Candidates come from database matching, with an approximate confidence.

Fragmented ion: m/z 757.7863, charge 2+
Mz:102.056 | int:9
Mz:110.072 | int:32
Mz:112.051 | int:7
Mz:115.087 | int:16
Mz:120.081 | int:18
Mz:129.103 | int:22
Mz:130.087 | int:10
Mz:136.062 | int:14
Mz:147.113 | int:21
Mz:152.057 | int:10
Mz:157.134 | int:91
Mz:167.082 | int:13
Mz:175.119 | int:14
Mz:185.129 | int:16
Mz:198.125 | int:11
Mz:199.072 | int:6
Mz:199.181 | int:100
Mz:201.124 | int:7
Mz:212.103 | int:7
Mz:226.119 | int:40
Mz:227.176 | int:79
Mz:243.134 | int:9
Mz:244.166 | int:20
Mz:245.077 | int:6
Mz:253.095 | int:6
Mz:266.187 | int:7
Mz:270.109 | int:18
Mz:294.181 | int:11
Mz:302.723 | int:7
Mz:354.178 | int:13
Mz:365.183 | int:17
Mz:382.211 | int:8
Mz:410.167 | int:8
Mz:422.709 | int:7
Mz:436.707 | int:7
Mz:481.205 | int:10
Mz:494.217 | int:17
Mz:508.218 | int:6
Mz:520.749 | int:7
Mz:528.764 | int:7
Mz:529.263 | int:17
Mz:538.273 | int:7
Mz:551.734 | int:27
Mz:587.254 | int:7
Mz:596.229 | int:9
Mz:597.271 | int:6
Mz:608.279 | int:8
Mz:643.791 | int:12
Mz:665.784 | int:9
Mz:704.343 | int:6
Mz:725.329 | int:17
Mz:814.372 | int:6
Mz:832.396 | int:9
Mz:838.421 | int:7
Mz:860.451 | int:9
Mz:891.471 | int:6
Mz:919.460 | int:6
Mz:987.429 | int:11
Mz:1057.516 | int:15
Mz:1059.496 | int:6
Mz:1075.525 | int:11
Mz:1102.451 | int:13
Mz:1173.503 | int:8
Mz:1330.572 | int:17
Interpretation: S[+79.9663]EAGT[+79.9663]AIGAGDMFK
Est. probability: 0.90
Modified residues: phosphorylation on S1 and phosphorylation on T5 | Calculated monoisotopic mass: 1513.5561 Da | Mass error: +1.3 ppm | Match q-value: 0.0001 | Organism: Neurospora crassa
Fragment ions:
  102.06 Imm-E
  120.08 Imm-F
  129.10 y(1)-H2O
  130.09 y(1)-NH3
  147.11 y(1)
  199.07 b(2)-H3PO4
  270.11 b(3)-H3PO4
  294.18 y(2)
  597.27 y(5)
  725.33 y(7)
  838.42 y(8)

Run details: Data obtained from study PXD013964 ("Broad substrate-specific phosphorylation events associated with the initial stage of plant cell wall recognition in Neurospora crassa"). The sample was obtained from Neurospora crassa. Sample details: strain: FGSC 2489; genotype: wild type; medium: Vogel's salts, pre-grown on 2% sucrose; treatment: D-xylose; dose: 2 mM; time: 2 minute; extract: IMAC phosphopeptide enrichment. Protease: trypsin. The spectra were recorded on Q Exactive.